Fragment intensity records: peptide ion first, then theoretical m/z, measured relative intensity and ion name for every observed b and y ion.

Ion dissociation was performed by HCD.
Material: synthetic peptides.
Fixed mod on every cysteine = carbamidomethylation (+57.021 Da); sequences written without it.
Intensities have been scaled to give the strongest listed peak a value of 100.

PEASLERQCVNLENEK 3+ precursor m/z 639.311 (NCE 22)
(227.10 21) <b2>
(298.14 7) <b3>
(385.17 1) <b4>
(390.20 3) <y3>
(536.25 4) <b9++>
(585.78 5) <b10++>
(642.80 3) <b11++>
(645.32 5) <y10++>
(699.35 2) <b12++>
(709.84 10) <y11++>
(746.37 4) <y6>
(763.87 3) <b13++>
(766.38 8) <y12++>
(809.90 22) <y13++>
(820.89 1) <b14++>
(845.41 100) <y14++>
(885.41 3) <b15++>
(909.94 37) <y15++>

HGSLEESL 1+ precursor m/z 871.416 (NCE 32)
(132.10 4) <y1>
(195.09 100) <b2>
(219.13 10) <y2>
(282.12 76) <b3>
(348.18 7) <y3>
(395.20 58) <b4>
(477.22 4) <y4>
(524.25 96) <b5>
(653.29 82) <b6>
(734.36 5) <y7>
(740.32 44) <b7>

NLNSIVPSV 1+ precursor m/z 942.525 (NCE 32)
(205.12 8) <y2>
(228.13 99) <b2>
(302.17 75) <y3>
(342.18 36) <b3>
(401.24 36) <y4>
(429.21 100) <b4>
(542.29 34) <b5>
(641.36 26) <b6>

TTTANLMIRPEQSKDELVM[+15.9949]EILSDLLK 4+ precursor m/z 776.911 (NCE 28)
(147.11 25) <y1>
(187.14 3) <y3++>
(203.10 69) <b2>
(260.20 13) <y2>
(304.15 3) <b3>
(373.28 15) <y3>
(375.19 3) <b4>
(488.31 7) <y4>
(489.23 5) <b5>
(539.30 8) <y9++>
(575.34 23) <y5>
(588.83 3) <y10++>
(602.31 8) <b6>
(626.34 2) <y16+++>
(645.37 3) <y11++>
(688.42 43) <y6>
(722.37 20) <b13++>
(753.73 15) <y19+++>
(786.41 3) <b14++>
(791.43 18) <y20+++>
(801.51 18) <y7>
(831.46 5) <y14++>
(835.11 30) <y21+++>
(843.93 3) <b15++>
(872.80 23) <y22+++>
(874.97 2) <y15++>
(908.45 5) <b16++>
(910.82 43) <y23+++>
(930.55 23) <y8>
(934.50 39) <y24+++>
(939.00 2) <y16++>
(968.18 100) <y25+++>
(1001.86 5) <y26+++>
(1002.54 16) <b9>
(1052.05 10) <y18++>
(1077.59 28) <y9>
(1176.65 13) <y10>
(1186.64 2) <y20++>
(1265.65 7) <b22++>
(1289.74 3) <y11>
(1308.70 2) <y22++>
(1309.16 3) <b23++>
(1533.81 2) <y13>

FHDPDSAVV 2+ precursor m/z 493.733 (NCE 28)
(118.09 26) <y1>
(217.15 14) <y2>
(285.13 6) <b2>
(350.14 2) <b6++>
(385.66 8) <b7++>
(400.16 15) <b3>
(612.24 4) <b5>
(699.27 10) <b6>
(770.31 100) <b7>
(869.38 27) <b8>